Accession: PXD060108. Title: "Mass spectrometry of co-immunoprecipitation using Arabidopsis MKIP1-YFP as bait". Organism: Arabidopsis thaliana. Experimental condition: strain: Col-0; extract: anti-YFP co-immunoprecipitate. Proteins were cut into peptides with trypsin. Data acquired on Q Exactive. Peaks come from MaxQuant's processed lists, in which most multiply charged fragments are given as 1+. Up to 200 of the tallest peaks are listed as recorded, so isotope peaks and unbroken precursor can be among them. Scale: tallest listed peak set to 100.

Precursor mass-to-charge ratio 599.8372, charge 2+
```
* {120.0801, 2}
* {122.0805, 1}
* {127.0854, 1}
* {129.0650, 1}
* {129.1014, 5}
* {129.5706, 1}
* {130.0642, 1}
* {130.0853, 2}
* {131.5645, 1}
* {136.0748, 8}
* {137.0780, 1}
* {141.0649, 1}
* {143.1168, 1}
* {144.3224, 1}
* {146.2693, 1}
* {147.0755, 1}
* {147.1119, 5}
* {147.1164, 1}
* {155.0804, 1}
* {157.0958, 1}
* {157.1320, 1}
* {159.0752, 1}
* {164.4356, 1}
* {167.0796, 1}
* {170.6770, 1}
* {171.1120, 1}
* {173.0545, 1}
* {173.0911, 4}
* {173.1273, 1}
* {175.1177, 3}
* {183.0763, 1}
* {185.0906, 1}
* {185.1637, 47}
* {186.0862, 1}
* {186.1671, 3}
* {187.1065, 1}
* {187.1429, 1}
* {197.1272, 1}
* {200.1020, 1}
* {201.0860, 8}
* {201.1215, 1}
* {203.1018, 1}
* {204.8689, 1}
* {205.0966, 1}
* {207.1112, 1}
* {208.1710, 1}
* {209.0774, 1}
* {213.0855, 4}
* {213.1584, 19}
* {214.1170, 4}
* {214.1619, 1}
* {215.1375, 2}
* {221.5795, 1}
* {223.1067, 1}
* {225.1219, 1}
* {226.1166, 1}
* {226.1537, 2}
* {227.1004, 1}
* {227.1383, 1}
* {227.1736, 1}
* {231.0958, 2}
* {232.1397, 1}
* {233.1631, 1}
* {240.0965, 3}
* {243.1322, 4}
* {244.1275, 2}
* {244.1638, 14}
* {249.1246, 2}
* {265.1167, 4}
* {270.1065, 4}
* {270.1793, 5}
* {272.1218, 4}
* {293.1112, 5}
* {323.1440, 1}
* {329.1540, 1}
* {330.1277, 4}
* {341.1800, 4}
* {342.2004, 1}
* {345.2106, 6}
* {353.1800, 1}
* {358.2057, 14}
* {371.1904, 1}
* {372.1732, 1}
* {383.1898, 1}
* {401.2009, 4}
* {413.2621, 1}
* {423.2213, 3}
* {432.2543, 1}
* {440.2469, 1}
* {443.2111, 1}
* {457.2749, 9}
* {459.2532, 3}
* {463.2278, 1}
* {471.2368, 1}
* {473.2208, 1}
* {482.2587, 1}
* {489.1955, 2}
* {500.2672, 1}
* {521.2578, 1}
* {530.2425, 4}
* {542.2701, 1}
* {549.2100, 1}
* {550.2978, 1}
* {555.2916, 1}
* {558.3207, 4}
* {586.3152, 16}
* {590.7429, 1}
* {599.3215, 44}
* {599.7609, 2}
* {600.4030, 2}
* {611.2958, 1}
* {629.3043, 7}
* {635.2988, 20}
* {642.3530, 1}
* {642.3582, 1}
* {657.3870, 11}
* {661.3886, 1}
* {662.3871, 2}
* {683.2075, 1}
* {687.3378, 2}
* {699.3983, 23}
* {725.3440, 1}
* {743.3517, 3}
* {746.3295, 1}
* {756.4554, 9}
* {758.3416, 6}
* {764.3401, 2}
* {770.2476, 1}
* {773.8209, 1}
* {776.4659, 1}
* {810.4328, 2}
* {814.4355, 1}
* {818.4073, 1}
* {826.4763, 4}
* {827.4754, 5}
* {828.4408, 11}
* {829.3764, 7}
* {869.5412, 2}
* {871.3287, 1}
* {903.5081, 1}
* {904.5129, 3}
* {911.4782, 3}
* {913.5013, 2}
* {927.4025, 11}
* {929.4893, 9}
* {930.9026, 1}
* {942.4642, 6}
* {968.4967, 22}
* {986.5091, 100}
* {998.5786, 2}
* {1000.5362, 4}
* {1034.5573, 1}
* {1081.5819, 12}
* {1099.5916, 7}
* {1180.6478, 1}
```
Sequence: VLGTEIEVNPK, 99%
Mods: none
Chemical formula: C53H91N13O18
Monoisotopic mass: 1197.6605 Da
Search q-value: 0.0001
Observed mass: 1197.660 Da
Labelled peaks: 129.1014 y1-H2O, 130.0853 y1-NH3, 141.0649 internal-GT-H2O, 143.1168 internal-LG-CO, 147.1119 y1, 159.0752 internal-GT, 171.1120 internal-LG, 185.1637 a2, 186.1671 a2 M+1, 203.1018 internal-TE-CO, 213.0855 internal-TE-H2O, 213.1584 b2, 214.1170 internal-VN, 214.1619 b2 M+1, 215.1375 internal-EI-CO, 225.1219 internal-EI-H2O, 226.1537 y2-H2O, 227.1383 y2-NH3, 231.0958 internal-TE, 243.1322 internal-EI, 244.1638 y2, 270.1793 b3, 341.1800 y3-NH3, 342.2004 internal-IEV, 358.2057 y3, 372.1732 internal-EIE, 401.2009 internal-LGTE, 440.2469 y4-NH3, 457.2749 y4, 473.2208 internal-TEIE, 482.2587 b5-H2O, 500.2672 b5, 550.2978 y10++, 586.3152 y5, 699.3983 y6, 810.4328 y7-H2O, 828.4408 y7, 911.4782 y8-H2O, 929.4893 y8, 968.4967 y9-H2O, 986.5091 y9, 1081.5819 y10-H2O, 1099.5916 y10